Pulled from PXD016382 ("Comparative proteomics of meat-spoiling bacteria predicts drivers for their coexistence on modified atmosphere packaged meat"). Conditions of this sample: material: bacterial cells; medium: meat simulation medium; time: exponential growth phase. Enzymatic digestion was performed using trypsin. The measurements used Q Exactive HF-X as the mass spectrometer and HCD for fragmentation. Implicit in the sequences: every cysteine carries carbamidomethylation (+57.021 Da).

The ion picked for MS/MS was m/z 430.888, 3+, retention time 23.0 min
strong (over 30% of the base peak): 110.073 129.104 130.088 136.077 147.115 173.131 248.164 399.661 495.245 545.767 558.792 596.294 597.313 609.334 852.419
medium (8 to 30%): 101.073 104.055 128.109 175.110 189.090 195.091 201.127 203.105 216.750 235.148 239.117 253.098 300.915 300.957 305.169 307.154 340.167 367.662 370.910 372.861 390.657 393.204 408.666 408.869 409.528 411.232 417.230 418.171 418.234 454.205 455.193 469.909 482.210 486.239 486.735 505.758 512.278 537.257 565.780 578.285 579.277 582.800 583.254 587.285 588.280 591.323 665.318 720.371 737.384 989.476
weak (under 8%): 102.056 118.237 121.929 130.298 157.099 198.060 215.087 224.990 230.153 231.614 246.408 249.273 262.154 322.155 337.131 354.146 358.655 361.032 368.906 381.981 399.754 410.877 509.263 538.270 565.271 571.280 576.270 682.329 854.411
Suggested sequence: VTTHDQPTYTK (99%)
PTMs: none; Cleavages seen: 10 of 10; Organism: Carnobacterium maltaromaticum; Stretches of unproven order: none
Fragment matches: 101.073 imm Q, 110.073 imm H, 129.104 y1-H2O, 130.088 y1-NH3, 136.077 imm Y, 147.115 y1, 173.131 a2, 175.110 internal TT-CO, 201.127 b2, 203.105 internal TT, 230.153 y2-H2O, 239.117 internal TH, 248.164 y2, 253.098 internal HD, 305.169 y5^2, 322.155 internal TTH-H2O, 340.167 internal TTH, 354.146 internal THD, 411.232 y3, 455.193 internal TTHD, 486.239 y8-H2O^2, 486.735 y8-NH3^2, 495.245 y8^2, 512.278 y4, 537.257 y9-NH3^2, 545.767 y9^2, 587.285 y10-H2O^2, 591.323 y5-H2O, 596.294 y10^2, 609.334 y5, 682.329 b6, 720.371 y6-NH3, 737.384 y6, 852.419 y7, 989.476 y8